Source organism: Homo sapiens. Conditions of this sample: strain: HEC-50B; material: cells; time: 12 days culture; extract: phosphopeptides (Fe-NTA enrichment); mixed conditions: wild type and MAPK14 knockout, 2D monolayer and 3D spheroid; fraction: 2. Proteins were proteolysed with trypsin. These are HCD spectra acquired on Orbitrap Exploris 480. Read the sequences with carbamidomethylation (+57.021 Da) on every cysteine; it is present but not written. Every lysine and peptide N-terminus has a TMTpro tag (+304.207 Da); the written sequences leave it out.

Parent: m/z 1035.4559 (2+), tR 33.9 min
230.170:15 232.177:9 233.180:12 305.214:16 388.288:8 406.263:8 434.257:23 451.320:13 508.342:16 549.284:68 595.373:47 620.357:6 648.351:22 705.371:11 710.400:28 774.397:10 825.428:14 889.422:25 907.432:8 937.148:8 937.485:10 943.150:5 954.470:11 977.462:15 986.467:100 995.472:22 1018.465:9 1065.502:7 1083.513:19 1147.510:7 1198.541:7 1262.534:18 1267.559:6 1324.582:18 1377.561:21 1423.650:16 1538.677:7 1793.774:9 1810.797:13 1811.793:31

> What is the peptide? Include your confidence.
EDVGS[Phospho]DEEDDSGK
ID confidence: almost certain

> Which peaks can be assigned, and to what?
451.320: y1
508.342: y2
595.373: y3
710.400: y4
825.428: y5
954.470: y6
1083.513: y7
1198.541: y8
434.257: b1
549.284: b2
648.351: b3
705.371: b4
1065.502: y7-H2O
1267.559: y9-H3PO4
1324.582: y10-H3PO4
1423.650: y11-H3PO4
1538.677: y12-H3PO4
774.397: b5-H3PO4
889.422: b6-H3PO4
1018.465: b7-H3PO4
1147.510: b8-H3PO4
1262.534: b9-H3PO4
1377.561: b10-H3PO4
406.263: a1
620.357: a3
986.467: precursor-H3PO4++
305.214: intact tag